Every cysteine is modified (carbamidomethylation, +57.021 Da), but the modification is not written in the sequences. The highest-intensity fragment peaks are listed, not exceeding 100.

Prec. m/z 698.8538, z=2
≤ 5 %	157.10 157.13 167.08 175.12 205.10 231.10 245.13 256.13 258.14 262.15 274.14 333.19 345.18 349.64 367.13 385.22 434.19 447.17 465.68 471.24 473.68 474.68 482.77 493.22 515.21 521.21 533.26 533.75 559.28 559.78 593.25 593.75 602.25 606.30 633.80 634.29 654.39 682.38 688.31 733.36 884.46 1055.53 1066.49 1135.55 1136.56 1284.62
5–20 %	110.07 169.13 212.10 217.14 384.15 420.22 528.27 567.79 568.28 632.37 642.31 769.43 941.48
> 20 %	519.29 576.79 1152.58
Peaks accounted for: Imm-H at 110.07, y1 at 175.12, int PN at 212.10, a2 at 217.14, b2 at 245.13, int VSA at 258.14, y2 at 262.15, y3 at 333.19, int VSAS at 345.18, int PNGD at 384.15, y7++ at 385.22, y4 at 420.22, y9++ at 471.24, y5 at 519.29, int PNGDH at 521.21, y10++ at 528.27, b11-H2O++ at 559.28, b11-NH3++ at 559.78, y11-H2O++ at 567.79, b11++ at 568.28, y11++ at 576.79, y6 at 632.37, y12-NH3++ at 633.80, int PNGDHI at 634.29, y12++ at 642.31, y7 at 769.43, y8 at 884.46, y9 at 941.48, y10 at 1055.53, b11 at 1135.55, b11 M+1 at 1136.56, y11 at 1152.58
Suggested sequence: IMPNGDHIVSASR
Estimated confidence: confident
Chemical formula: C58H97N19O19S | Calculated mass: 1395.6929 Da | Precursor error: +0.1 ppm | Matched intensity: 82% | Bonds covered: 12 of 12 | Protein match: Platelet-activating factor acetylhydrolase IB subunit beta (PAFAH1B1, P43034)

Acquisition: The biological material was derived from Homo sapiens. The fragmentation method was HCD.